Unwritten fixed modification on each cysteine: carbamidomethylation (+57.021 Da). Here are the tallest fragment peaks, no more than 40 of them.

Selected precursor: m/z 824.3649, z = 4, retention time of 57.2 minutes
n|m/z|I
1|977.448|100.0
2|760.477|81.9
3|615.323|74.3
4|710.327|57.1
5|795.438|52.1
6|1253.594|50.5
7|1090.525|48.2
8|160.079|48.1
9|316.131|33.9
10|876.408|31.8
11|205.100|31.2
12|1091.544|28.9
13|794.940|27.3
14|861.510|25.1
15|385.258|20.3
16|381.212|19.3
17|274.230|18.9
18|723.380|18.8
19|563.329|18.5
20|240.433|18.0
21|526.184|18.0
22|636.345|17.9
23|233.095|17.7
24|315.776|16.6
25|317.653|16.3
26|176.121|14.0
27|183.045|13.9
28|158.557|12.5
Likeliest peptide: MTTACSPHNPQCTADLGAQYITCTPHYAK - high
PTMs: only the fixed ones
Calculated mass: 3293.4362 Da
Error: -1.7 ppm
Organism: Homo sapiens
Annotation:
y8	977.448
y5	615.323
y10	1253.594
y9	1090.525
b3-H2O	316.131
y7	876.408
a2	205.100
y3	381.212
b2	233.095

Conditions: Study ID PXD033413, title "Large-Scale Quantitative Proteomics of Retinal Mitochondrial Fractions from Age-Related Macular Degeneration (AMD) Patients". Organism: Homo sapiens. Recorded for this sample: material: retinal pigment epithelium, organelle-enriched fraction; clinical group: early AMD (Minnesota Grading System stage 2). The peptides result from digestion with trypsin. The measurements were made on Orbitrap Fusion Lumos.